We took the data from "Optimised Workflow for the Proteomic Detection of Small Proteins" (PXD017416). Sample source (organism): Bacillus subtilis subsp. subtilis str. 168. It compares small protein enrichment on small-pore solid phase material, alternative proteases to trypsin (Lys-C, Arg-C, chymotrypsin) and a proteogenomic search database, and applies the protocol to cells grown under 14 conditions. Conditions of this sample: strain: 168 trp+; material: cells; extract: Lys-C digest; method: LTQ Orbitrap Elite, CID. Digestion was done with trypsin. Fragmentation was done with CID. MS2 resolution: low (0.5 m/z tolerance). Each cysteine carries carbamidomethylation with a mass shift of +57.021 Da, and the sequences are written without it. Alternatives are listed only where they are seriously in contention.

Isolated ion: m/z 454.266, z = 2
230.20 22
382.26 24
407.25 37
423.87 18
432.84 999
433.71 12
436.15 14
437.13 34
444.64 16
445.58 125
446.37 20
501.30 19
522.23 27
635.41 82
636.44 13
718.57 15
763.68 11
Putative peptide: [+43.0058]-TKLDFLK [0.85]
Modifications: carbamylation on the N-terminus
Formula: C42H70N10O12
Cleavages seen: 4 of 6
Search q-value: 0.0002
Protein: 3-methyl-2-oxobutanoate hydroxymethyltransferase (panB, P52996)
Location: 3-9
Organism: Bacillus subtilis
Observed mass: 906.517 Da
Peak assignments:
mz,ion
382.26,y6++
407.25,y3
445.58,p-H2O++
501.30,b4
522.23,y4
635.41,y5
636.44,y5 isotope